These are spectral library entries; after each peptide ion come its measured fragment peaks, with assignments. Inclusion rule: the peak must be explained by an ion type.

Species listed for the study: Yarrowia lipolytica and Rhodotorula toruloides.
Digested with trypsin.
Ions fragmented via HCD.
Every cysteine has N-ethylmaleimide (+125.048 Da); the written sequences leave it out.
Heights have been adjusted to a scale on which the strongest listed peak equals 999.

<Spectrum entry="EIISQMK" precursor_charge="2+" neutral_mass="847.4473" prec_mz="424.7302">
<ions>
  <pt mz="129.101" intensity="38" ion="y1-H2O"/>
  <pt mz="130.085" intensity="25" ion="y1-NH3"/>
  <pt mz="147.112" intensity="64" ion="y1"/>
  <pt mz="173.127" intensity="15" ion="internal-IS-CO"/>
  <pt mz="201.122" intensity="24" ion="internal-IS"/>
  <pt mz="215.138" intensity="424" ion="a2"/>
  <pt mz="216.097" intensity="108" ion="internal-SQ"/>
  <pt mz="225.122" intensity="54" ion="b2-H2O"/>
  <pt mz="243.133" intensity="58" ion="b2"/>
  <pt mz="260.141" intensity="20" ion="y2-H2O"/>
  <pt mz="278.152" intensity="199" ion="y2"/>
  <pt mz="294.662" intensity="12" ion="y5-H2O^2"/>
  <pt mz="303.666" intensity="138" ion="y5^2"/>
  <pt mz="311.170" intensity="41" ion="internal-ISQ-H2O"/>
  <pt mz="329.181" intensity="37" ion="internal-ISQ"/>
  <pt mz="338.206" intensity="35" ion="b3-H2O"/>
  <pt mz="347.137" intensity="34" ion="internal-SQM"/>
  <pt mz="388.200" intensity="55" ion="y3-H2O"/>
  <pt mz="389.185" intensity="68" ion="y3-NH3"/>
  <pt mz="406.211" intensity="70" ion="y3"/>
  <pt mz="460.221" intensity="15" ion="internal-ISQM"/>
  <pt mz="475.232" intensity="20" ion="y4-H2O"/>
  <pt mz="476.216" intensity="34" ion="y4-NH3"/>
  <pt mz="493.243" intensity="999" ion="y4"/>
  <pt mz="588.315" intensity="24" ion="y5-H2O"/>
  <pt mz="589.302" intensity="10" ion="y5-NH3"/>
  <pt mz="606.327" intensity="650" ion="y5"/>
  <pt mz="719.409" intensity="24" ion="y6"/>
</ions>
</Spectrum>
P(correct): 99%

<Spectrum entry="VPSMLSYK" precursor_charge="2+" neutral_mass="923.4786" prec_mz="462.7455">
<ions>
  <pt mz="129.101" intensity="26" ion="y1-H2O"/>
  <pt mz="130.085" intensity="15" ion="y1-NH3"/>
  <pt mz="136.075" intensity="13" ion="immonium Y"/>
  <pt mz="147.112" intensity="34" ion="y1"/>
  <pt mz="157.096" intensity="24" ion="internal-PS-CO"/>
  <pt mz="169.133" intensity="62" ion="a2"/>
  <pt mz="185.091" intensity="34" ion="internal-PS"/>
  <pt mz="197.128" intensity="46" ion="b2"/>
  <pt mz="298.120" intensity="11" ion="internal-PSM-H2O"/>
  <pt mz="310.175" intensity="26" ion="y2"/>
  <pt mz="316.132" intensity="14" ion="internal-PSM"/>
  <pt mz="397.207" intensity="53" ion="y3"/>
  <pt mz="404.206" intensity="22" ion="y7-H2O^2"/>
  <pt mz="413.211" intensity="999" ion="y7^2"/>
  <pt mz="429.216" intensity="17" ion="internal-PSML"/>
  <pt mz="510.290" intensity="52" ion="y4"/>
  <pt mz="516.246" intensity="13" ion="internal-PSMLS"/>
  <pt mz="641.331" intensity="86" ion="y5"/>
  <pt mz="679.310" intensity="10" ion="internal-PSMLSY"/>
  <pt mz="710.352" intensity="20" ion="y6-H2O"/>
  <pt mz="728.362" intensity="372" ion="y6"/>
  <pt mz="807.403" intensity="15" ion="y7-H2O"/>
  <pt mz="825.414" intensity="333" ion="y7"/>
</ions>
</Spectrum>
P(correct): 99%

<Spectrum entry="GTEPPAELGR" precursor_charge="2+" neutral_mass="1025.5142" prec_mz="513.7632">
<ions>
  <pt mz="131.081" intensity="27" ion="a2"/>
  <pt mz="141.065" intensity="93" ion="b2-H2O"/>
  <pt mz="159.076" intensity="36" ion="b2"/>
  <pt mz="169.097" intensity="13" ion="internal-PA"/>
  <pt mz="175.118" intensity="61" ion="y1"/>
  <pt mz="209.092" intensity="31" ion="internal-EP-H2O"/>
  <pt mz="227.102" intensity="39" ion="internal-EP"/>
  <pt mz="232.139" intensity="23" ion="y2"/>
  <pt mz="270.108" intensity="84" ion="b3-H2O"/>
  <pt mz="321.682" intensity="154" ion="y6^2"/>
  <pt mz="345.224" intensity="38" ion="y3"/>
  <pt mz="370.208" intensity="999" ion="y7^2"/>
  <pt mz="474.265" intensity="32" ion="y4"/>
  <pt mz="504.755" intensity="47" ion="precursor-H2O^2"/>
  <pt mz="545.302" intensity="48" ion="y5"/>
  <pt mz="642.357" intensity="240" ion="y6"/>
  <pt mz="739.410" intensity="422" ion="y7"/>
  <pt mz="850.446" intensity="20" ion="y8-H2O"/>
  <pt mz="868.453" intensity="39" ion="y8"/>
</ions>
</Spectrum>
P(correct): 99%